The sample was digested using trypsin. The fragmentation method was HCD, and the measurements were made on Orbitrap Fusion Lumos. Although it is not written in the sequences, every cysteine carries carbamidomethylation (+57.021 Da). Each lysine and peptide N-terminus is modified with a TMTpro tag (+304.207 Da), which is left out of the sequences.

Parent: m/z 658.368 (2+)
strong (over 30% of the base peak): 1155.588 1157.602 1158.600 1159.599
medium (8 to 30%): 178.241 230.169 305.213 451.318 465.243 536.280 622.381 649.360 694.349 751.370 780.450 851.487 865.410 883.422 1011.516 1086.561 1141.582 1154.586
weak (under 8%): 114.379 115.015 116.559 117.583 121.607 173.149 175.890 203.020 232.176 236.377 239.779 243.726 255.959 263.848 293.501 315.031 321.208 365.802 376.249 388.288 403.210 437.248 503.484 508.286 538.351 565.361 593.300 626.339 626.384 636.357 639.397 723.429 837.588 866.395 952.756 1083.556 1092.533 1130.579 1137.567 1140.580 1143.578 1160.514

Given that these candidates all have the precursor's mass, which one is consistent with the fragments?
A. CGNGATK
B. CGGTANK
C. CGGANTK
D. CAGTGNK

D. Matching the b and y ions to the spectrum gives 4 for A, 6 for B, 4 for C and 12 for D.

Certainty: 99%
Peak identities:
mz,ion
451.32,y1
565.36,y2
622.38,y3
723.43,y4
780.45,y5
851.49,y6
465.24,b1
536.28,b2
593.30,b3
694.35,b4
751.37,b5
865.41,b6
437.25,a1
508.29,a2
649.36,p-H2O^2+
305.21,whole tag